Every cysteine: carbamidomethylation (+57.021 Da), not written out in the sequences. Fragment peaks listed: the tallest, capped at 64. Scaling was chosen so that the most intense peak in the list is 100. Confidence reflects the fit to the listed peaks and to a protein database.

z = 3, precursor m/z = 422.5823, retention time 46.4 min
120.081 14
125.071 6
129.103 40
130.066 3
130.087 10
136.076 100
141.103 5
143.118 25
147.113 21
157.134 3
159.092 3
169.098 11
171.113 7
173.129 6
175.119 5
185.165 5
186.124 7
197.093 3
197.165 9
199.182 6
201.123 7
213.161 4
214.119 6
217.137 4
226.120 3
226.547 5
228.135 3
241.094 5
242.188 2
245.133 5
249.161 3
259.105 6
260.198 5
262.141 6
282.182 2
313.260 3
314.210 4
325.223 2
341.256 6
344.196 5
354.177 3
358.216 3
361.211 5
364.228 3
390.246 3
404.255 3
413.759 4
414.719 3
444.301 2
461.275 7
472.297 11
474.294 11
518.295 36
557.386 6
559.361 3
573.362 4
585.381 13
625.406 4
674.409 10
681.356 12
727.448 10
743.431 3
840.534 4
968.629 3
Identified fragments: [(147.11, "y1 +K"), (260.20, "y2 +I"), (404.26, "y4 +GS"), (461.28, "y5 +G"), (518.30, "y6 +G"), (681.36, "y7 +Y"), (341.26, "b3 +KVL"), (472.30, "b4 +M"), (585.38, "b5 +L"), (129.10, "y1-H2O"), (130.09, "y1-NH3"), (242.19, "y2-H2O"), (313.26, "a3"), (444.30, "a4"), (557.39, "a5"), (173.13, "int SI-CO"), (185.17, "int VL-CO"), (201.12, "int SI"), (213.16, "int VL"), (217.14, "int LM-CO"), (245.13, "int LM"), (259.11, "int GGGS"), (358.22, "int LML"), (136.08, "imm(Y)")]
Plausible peptides:
  KVLMLYGGGSIK: 0.99
Mods: none
Theoretical neutral mass: 1264.7213 Da
Precursor mass error: +3.0 ppm
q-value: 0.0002
Residues whose order the peaks leave open: K1-L3, G9-S10

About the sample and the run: Taxonomy: Fervidobacterium pennivorans DSM 9078. Recorded for this sample: strain: DSM 9078; genome: CP003260. Digested with trypsin. Spectra from Orbitrap Exploris 480.